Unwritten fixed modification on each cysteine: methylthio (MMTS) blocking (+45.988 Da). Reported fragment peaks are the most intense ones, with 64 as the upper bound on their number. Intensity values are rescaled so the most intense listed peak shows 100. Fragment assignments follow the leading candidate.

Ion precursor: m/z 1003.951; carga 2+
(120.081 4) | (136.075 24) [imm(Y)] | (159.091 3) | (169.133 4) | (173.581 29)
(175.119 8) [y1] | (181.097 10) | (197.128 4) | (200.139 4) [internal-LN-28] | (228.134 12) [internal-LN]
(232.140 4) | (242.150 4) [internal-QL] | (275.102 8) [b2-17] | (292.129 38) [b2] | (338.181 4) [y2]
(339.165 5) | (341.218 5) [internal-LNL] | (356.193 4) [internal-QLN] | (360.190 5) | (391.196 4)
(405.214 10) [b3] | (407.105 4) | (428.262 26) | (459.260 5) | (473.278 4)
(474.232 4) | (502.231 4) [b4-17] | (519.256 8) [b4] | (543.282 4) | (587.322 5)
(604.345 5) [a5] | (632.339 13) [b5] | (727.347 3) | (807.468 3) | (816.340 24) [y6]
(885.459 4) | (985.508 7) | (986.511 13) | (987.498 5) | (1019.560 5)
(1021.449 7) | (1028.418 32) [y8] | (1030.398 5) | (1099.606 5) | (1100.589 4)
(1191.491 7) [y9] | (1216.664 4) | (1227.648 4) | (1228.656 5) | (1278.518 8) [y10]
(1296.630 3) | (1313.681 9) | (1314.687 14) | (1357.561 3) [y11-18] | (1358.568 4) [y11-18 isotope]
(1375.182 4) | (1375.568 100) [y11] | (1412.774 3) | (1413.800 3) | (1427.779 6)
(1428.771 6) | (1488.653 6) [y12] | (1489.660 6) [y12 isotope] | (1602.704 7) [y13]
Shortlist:
1) YQLNLPSYPDTECVYR 99%
PTMs: only the fixed ones | Formula: C89H131N21O28S2 | Theoretical neutral mass: 2005.8914 Da | Protein's organism: Mus musculus | Precursor neutral mass: 2005.887 Da | Order taken from the database: Y1-Q2, P9-D10, T11-V14
Another precursor seems to contribute: ACADATLSQITNNIDPVGR, 2+, precursor 1002.98. Ions: y2 232.14, b4 407.11, y4 428.26, y9 985.51, y12 1313.68

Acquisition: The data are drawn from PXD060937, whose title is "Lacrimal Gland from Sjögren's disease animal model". Material from Mus musculus was analysed. The sample: material: lacrimal gland; strain: NOR/LtJ (NOD-derived); health: Sjögren's disease model (dry eye); time: 38 weeks of age; extract: urea lysate, S-Trap tryptic digest. Protease: trypsin. Acquired on Orbitrap Fusion ETD with HCD.